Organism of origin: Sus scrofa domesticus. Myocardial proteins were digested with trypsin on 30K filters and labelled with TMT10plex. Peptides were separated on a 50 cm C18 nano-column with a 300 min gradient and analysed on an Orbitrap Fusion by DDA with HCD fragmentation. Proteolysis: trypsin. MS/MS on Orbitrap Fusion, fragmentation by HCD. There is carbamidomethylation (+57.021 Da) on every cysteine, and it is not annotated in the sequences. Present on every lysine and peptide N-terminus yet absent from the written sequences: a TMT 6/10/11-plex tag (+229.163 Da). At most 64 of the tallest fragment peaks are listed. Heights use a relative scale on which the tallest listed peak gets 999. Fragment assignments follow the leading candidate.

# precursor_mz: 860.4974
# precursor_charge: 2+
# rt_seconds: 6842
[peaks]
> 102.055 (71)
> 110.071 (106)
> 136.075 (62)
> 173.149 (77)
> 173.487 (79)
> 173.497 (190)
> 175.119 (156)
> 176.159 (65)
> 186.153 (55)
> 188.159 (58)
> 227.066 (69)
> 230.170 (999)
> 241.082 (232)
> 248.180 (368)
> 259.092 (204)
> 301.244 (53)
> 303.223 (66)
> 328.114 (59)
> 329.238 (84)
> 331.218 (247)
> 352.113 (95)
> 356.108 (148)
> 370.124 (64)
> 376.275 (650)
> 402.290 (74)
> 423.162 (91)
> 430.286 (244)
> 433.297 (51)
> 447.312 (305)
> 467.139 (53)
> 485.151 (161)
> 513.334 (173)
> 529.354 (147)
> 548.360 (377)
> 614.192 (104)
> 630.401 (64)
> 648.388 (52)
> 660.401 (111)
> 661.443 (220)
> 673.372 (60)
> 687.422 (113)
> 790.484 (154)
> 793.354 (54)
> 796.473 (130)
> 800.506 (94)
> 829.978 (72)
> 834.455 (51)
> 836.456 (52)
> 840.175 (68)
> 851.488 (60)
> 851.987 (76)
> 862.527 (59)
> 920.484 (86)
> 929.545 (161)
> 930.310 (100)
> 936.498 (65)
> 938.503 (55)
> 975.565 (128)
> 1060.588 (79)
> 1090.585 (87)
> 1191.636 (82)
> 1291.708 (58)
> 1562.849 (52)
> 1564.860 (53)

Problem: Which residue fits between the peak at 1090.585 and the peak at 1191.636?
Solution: The gap equals 101.051 and corresponds to threonine (T), which has a residue mass of 101.048.

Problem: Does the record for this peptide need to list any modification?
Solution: No, none.

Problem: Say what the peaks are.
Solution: E immonium (102.055), H immonium (110.071), tag ion (230.170), a1 (303.223), b1 (331.218), y1 (376.275), a2 (402.290), b2 (430.286), y2 (513.334), b3 (529.354), b4 (630.401), y3 (660.401), b5 (687.422), b6 (800.506), precursor-H2O++ (851.488), precursor-NH3++ (851.987), y5 (920.484), b7 (929.545), b8 (1060.588), y7 (1090.585), y8 (1191.636)

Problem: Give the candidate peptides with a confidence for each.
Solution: TVVTGIEMFHK
Confidence: 99%

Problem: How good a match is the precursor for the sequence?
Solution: That is an error of +0.4 ppm, since the calculated m/z is 860.4970.